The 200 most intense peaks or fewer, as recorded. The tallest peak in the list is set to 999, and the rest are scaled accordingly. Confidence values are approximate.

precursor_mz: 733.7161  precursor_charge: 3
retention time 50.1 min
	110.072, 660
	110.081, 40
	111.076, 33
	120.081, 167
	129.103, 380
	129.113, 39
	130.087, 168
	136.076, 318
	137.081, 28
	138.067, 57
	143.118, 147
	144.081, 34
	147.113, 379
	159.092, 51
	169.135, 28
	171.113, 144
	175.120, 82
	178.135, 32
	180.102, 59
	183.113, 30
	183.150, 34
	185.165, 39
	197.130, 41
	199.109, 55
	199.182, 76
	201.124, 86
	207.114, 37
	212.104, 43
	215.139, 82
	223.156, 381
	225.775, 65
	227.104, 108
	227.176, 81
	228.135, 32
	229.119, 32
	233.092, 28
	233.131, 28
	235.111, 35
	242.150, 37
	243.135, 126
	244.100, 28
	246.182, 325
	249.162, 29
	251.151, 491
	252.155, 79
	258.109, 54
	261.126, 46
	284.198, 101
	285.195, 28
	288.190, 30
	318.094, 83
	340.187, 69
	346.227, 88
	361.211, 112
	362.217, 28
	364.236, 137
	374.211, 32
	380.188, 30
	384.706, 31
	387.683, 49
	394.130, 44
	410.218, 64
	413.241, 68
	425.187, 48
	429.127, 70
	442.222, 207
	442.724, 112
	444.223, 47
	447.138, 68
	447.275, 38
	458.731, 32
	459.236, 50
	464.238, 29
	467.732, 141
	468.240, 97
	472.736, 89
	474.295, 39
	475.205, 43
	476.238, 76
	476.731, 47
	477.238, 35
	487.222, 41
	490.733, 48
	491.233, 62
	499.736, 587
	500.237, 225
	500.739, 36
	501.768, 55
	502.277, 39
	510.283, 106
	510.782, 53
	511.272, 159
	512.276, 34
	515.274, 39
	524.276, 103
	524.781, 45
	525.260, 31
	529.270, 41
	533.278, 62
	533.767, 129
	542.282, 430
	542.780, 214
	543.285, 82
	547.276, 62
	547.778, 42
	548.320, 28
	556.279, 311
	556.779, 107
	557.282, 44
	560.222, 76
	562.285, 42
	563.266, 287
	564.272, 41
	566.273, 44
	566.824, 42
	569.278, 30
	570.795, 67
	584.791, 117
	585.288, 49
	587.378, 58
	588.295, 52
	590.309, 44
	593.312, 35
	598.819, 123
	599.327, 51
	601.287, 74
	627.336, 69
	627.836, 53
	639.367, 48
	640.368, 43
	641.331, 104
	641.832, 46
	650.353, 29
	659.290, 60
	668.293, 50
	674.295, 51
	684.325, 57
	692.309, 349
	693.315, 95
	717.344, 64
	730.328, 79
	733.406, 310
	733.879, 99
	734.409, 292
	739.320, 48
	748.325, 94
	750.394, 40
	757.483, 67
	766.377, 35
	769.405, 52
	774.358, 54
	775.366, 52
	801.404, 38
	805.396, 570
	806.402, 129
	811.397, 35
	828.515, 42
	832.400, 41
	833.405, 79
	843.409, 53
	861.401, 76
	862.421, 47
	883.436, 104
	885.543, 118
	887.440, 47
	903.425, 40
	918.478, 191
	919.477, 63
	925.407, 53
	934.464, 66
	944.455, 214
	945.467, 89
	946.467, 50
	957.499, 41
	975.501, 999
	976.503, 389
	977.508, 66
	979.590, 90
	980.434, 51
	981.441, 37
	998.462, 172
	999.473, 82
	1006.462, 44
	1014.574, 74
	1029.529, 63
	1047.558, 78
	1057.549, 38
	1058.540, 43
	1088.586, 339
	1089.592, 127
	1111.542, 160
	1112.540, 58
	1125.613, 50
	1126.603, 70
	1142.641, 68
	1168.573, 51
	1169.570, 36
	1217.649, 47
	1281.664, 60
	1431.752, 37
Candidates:
1) HLIM(+15.99)KEDDIIGILESDDVK, high
Modifications: oxidation on M4
Formula: C95H159N23O34S
Precursor error: +5.6 ppm
Matched intensity: 57%
Bonds covered: 17 of 18
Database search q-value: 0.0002
Ion assignments: y1 = 147.113 | y2 = 246.182 | y3 = 361.211 | y4 = 476.238 | y5 = 563.266 | y6 = 692.309 | y7 = 805.396 | y8 = 918.478 | y9 = 975.501 | y10 = 1088.586 | b2 = 251.151 | b3 = 364.236 | b4 = 511.272 | b5 = 639.367 | b6^2 = 384.706 | b7 = 883.436 | b7^2 = 442.222 | b8 = 998.462 | b8^2 = 499.736 | b9 = 1111.542 | b9^2 = 556.279 | b11 = 1281.664 | b11^2 = 641.331 | y1-H2O = 129.103 | y1-NH3 = 130.087 | y6-H2O = 674.295 | y9-H2O = 957.499 | b3-H2O = 346.227 | b4-CH4SO = 447.275 | b6-H2O = 750.394 | b8-CH4SO = 934.464 | b8-H2O^2 = 490.733 | b9-H2O^2 = 547.276 | b11-CH4SO = 1217.649 | a2 = 223.156 | int IG-CO = 143.118 | int IG = 171.113 | int LI-CO = 199.182 | int DI-CO = 201.124 | int LE-CO = 215.139 | int LI = 227.176 | int DI = 229.119 | int IM(+15.99)-CO = 233.131 | int LE = 243.135 | int IM(+15.99) = 261.126 | int IIG = 284.198 | int SDD = 318.094 | int LIM(+15.99) = 374.211 | int GILE = 413.241 | int ESDD = 447.138 | immonium H = 110.072 | immonium H M+1 = 111.076 | b2 M+1 = 252.155 | y3 M+1 = 362.217 | b7^2 M+1 = 442.724 | y4 M+1 = 477.238 | b8^2 M+1 = 500.237 | b8^2 M+2 = 500.739 | b4 M+1 = 512.276 | b9-H2O^2 M+1 = 547.778 | b9^2 M+1 = 556.779 | b9^2 M+2 = 557.282 | y5 M+1 = 564.272 | b11^2 M+1 = 641.832 | y6 M+1 = 693.315 | y7 M+1 = 806.402 | y8 M+1 = 919.477 | y9 M+1 = 976.503 | y9 M+2 = 977.508 | b8 M+1 = 999.473 | y10 M+1 = 1089.592 | b9 M+1 = 1112.540

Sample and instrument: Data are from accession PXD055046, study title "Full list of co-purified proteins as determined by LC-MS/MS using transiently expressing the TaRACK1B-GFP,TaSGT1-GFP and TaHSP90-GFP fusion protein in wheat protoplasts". In terms of species, the sample is from Triticum aestivum. Conditions of this sample: material: protoplasts; genotype: transient expression of TaSGT1-GFP; treatment: bait TaSGT1-GFP; time: 16 h after transfection; extract: immunoprecipitation eluate. The digesting enzyme was trypsin. Fragmentation = HCD.